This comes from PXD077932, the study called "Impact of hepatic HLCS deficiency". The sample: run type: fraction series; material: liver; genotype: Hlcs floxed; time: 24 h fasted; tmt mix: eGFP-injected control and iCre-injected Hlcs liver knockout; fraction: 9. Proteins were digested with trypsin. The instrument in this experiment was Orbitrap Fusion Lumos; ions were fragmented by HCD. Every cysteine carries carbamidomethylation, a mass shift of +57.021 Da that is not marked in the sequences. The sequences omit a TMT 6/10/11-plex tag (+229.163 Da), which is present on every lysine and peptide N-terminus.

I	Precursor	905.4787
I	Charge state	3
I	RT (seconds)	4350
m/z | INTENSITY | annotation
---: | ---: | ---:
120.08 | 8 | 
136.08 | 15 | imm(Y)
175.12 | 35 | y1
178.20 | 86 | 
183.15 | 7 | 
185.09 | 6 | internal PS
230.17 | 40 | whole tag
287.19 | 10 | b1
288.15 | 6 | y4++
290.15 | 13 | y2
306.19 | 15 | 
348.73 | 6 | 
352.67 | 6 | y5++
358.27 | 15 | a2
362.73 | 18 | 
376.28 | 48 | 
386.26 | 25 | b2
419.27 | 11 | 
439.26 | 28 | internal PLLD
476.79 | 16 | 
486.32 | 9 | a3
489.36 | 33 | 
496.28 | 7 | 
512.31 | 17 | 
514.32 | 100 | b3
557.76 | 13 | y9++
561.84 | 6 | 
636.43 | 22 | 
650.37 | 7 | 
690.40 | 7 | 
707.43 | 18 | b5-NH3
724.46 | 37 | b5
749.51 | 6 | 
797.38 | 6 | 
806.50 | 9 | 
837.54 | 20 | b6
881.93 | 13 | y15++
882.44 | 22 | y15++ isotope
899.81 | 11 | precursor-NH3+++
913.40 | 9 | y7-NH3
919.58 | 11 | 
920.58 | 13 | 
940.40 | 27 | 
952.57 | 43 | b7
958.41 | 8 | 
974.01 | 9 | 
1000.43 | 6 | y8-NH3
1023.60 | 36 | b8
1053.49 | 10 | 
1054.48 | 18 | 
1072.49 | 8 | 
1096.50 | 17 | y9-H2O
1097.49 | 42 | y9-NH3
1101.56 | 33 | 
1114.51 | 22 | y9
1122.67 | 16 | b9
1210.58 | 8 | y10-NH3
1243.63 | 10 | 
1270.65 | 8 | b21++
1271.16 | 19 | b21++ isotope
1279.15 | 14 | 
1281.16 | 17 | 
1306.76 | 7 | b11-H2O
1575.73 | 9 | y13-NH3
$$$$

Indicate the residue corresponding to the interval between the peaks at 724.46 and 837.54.
A residue mass of 113.08, that of leucine or isoleucine (L/I), matches the observed gap of 113.08.

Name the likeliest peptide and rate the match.
GVQPLLDAVTTYLPSPEEREDR, very high

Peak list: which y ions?
y1, y2, y4, y5, y9 and y15.